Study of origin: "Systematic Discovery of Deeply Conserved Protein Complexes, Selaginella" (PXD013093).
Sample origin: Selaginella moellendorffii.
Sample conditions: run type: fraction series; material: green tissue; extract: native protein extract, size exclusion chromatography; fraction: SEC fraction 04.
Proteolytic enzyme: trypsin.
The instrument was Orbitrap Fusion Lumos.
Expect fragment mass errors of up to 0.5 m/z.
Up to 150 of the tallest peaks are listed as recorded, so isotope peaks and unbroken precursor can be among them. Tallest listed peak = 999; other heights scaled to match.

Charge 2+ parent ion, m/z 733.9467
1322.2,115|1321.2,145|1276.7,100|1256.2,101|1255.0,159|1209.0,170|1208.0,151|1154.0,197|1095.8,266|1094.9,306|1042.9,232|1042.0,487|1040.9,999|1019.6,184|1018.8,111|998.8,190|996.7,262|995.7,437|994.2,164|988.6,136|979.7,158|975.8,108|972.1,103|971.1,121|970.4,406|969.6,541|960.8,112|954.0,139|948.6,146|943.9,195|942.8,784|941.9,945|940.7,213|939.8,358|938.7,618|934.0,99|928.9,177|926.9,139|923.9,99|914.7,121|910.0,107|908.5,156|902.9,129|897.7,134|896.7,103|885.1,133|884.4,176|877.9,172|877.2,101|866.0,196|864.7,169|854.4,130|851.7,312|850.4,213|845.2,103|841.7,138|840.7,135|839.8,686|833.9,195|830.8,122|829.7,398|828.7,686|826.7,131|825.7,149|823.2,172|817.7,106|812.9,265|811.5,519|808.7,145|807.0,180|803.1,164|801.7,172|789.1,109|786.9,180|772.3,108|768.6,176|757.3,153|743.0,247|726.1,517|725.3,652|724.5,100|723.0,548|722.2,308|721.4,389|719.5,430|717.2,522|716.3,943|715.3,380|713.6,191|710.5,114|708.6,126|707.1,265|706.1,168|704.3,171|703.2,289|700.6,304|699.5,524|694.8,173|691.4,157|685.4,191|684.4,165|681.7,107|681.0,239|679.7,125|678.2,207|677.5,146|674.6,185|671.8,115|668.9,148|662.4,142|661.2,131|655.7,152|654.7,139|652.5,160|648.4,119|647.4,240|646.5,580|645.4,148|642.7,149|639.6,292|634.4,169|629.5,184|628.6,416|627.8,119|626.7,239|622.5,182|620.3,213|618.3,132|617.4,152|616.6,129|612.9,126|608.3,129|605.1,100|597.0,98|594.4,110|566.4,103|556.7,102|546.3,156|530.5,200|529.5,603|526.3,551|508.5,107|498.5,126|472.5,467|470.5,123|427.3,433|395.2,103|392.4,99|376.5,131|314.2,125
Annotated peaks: y4 (472.5); y5 +G (529.5); y6 +V (628.6); y7 +A (699.5); y8 +E (828.7); y9 +L (941.9); y10 +V (1040.9); y11 +I (1154.0); b3 +SPE (314.2); b4 +I (427.3); b5 +V (526.3); b6 +L (639.6); b7 +E (768.6); b8 +A (839.8); b9 +V (938.7); b10 +G (995.7); b11 +V (1094.9); a5 (498.5); parent-18^2+ (725.3); y5 isotope (530.5); y6 isotope (629.5); y7 isotope (700.6); y8 isotope (829.7); b8 isotope (840.7); b9 isotope (939.8); b10 isotope (996.7); y10 isotope (1042.0); b11 isotope (1095.8)
Candidates:
1) SPEIVLEAVGVLLK: 98%
Molecular formula: C68H119N15O20
Precursor error: +2.2 ppm
Matched intensity: 34%
Bonds covered: 9 of 13
Measured neutral mass: 1465.879 Da
Order not shown by the fragments: S1-E3, L12-K14